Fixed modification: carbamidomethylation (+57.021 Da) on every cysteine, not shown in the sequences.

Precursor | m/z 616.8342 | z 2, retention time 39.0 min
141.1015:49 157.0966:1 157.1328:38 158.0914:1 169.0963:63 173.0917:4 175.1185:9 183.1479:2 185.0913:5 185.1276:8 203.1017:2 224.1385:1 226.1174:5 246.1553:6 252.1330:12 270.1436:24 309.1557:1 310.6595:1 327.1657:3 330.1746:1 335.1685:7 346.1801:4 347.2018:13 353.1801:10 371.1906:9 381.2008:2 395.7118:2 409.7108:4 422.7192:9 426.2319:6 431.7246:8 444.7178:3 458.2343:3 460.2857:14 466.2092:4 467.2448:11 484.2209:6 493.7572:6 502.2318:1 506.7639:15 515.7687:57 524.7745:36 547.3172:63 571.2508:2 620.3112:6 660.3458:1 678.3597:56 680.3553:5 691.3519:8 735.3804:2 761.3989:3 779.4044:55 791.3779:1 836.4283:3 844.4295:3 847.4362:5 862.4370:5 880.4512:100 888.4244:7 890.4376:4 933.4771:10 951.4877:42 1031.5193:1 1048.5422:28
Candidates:
1) AIPATTMSLTAR [0.99]
Calculated monoisotopic mass: 1231.6595 Da | Share of listed intensity explained: 84% | Bonds covered: 10 of 11 | Taxon: Homo sapiens
Peak assignments: 141.1015 (PA-CO internal); 157.1328 (a2+); 158.0914 (y1-NH3+); 169.0963 (PA internal); 173.0917 (AT internal); 175.1185 (y1+); 185.0913 (TT-H2O internal); 185.1276 (b2+); 203.1017 (TT internal); 246.1553 (y2+); 252.1330 (PAT-H2O internal); 270.1436 (PAT internal); 330.1746 (y3-NH3+); 347.2018 (y3+); 371.1906 (PATT internal); 381.2008 (y7-H2O++); 431.7246 (y8-H2O++); 460.2857 (y4+); 467.2448 (y9-H2O++); 502.2318 (PATTM internal); 515.7687 (y10-H2O++); 524.7745 (y10++); 547.3172 (y5+); 660.3458 (y6-H2O+); 678.3597 (y6+); 761.3989 (y7-H2O+); 779.4044 (y7+); 862.4370 (y8-H2O+); 880.4512 (y8+); 933.4771 (y9-H2O+); 951.4877 (y9+); 1031.5193 (y10-NH3+); 1048.5422 (y10+)

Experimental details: The material is from Homo sapiens. Frag. method: HCD.